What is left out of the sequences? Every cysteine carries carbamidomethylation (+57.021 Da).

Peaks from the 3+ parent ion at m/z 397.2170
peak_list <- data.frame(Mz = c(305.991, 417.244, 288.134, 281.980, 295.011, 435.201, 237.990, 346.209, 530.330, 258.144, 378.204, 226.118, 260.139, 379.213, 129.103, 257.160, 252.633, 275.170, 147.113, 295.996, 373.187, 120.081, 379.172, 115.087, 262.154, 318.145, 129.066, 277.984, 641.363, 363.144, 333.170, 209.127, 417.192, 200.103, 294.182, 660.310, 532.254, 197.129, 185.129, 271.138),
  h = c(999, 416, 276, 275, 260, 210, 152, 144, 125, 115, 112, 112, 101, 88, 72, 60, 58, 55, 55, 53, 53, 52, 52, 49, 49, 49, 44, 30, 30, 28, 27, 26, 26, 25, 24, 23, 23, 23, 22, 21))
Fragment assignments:
y4 417.244
b2 288.134
b3 435.201
y3 346.209
y5 530.330
y2-NH3 258.144
a2 260.139
y1-H2O 129.103
y2-H2O 257.160
y2 275.170
y1 147.113
internal FPQ 373.187
immonium F 120.081
y6-NH3 641.363
y4^2 209.127
b3-H2O 417.192
b5 660.310
b4 532.254
internal AAQ 271.138
Proposed sequence: TWFPQIAAQK, 99%
Formula: C57H84N14O14
Precursor mass error: +0.0 ppm
Cleavages seen: 8 of 9
Protein: Circadian-associated transcriptional repressor (CIART, Q8N365)
Protein positions: 190-199
Organism: Homo sapiens
Order not shown by the fragments: T1-W2

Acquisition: The biological material was derived from Homo sapiens. Digestion of the proteins employed trypsin. For these spectra the fragmentation method was HCD.